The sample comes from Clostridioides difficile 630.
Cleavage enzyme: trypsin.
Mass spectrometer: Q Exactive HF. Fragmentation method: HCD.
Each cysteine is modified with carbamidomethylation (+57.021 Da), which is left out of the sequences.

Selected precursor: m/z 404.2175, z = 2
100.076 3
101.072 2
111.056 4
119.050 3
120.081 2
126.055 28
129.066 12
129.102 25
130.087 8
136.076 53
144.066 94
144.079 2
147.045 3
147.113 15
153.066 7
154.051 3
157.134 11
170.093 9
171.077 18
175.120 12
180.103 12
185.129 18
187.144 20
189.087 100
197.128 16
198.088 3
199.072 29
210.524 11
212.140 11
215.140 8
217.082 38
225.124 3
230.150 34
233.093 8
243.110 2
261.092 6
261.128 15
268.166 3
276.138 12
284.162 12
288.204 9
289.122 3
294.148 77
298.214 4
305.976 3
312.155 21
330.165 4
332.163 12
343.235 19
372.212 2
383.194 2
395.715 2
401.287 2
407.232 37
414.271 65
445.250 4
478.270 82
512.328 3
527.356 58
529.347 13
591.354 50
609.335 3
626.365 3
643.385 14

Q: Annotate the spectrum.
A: y1-H2O = 129.102 | y1-NH3 = 130.087 | y1 = 147.113 | a2 = 189.087 | b2-H2O = 199.072 | b2 = 217.082 | y2-CH4SO = 230.150 | y2-H2O = 276.138 | y2 = 294.148 | internal LAI = 298.214 | b3-H2O = 312.155 | b3 = 330.165 | internal AIM[Oxidation] = 332.163 | y3-CH4SO = 343.235 | b4-H2O = 383.194 | y3 = 407.232 | y4-CH4SO = 414.271 | internal LAIM[Oxidation] = 445.250 | y4 = 478.270 | y5-CH4SO = 527.356 | y5 = 591.354

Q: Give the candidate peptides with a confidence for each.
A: DTLAIM[Oxidation]K (prob. 99%)

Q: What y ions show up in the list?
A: y1, y2, y3, y4 and y5.

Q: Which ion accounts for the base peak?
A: Peak at m/z 189.087, assigned a2: the first 2 residues (DT), charge 1+, minus CO.